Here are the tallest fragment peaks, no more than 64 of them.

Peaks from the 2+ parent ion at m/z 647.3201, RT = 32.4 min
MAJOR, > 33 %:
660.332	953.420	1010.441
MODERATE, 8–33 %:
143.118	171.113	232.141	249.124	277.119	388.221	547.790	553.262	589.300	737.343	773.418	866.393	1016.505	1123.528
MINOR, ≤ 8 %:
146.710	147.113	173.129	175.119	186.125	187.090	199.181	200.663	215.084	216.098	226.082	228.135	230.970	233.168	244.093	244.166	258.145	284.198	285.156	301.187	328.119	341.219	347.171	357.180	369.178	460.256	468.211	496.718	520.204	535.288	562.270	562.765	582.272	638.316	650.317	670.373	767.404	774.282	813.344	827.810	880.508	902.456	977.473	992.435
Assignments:
147.113	y1
244.166	y2
301.187	y3
388.221	y4
535.288	y5
650.317	y6
737.343	y7
369.178	y7++
866.393	y8
953.420	y9
1010.441	y10
1123.528	y11
562.270	y11++
171.113	b2
284.198	b3
341.219	b4
468.211	y9-H2O++
992.435	y10-H2O
496.718	y10-H2O++
553.262	y11-H2O++
143.118	a2
638.316	prec-H2O++
258.145	internal LGS
Top hit: GLLGSESDFSGPK 0.99
PTMs: none | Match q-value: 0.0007 | Protein: Probable alpha,alpha-trehalose-phosphate synthase [UDP-forming] 7 (TPS7, Q9LMI0) | Organism: Arabidopsis thaliana | Precursor neutral mass: 1292.626 Da

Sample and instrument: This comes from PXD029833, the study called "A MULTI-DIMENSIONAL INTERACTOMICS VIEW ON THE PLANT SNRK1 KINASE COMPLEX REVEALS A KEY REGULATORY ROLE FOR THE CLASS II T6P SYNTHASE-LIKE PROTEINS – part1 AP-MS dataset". The sample derives from Arabidopsis thaliana. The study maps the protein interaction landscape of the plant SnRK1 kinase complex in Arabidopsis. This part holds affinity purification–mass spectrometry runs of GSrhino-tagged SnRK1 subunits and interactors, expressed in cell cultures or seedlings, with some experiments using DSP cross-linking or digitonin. The peptides result from digestion with trypsin.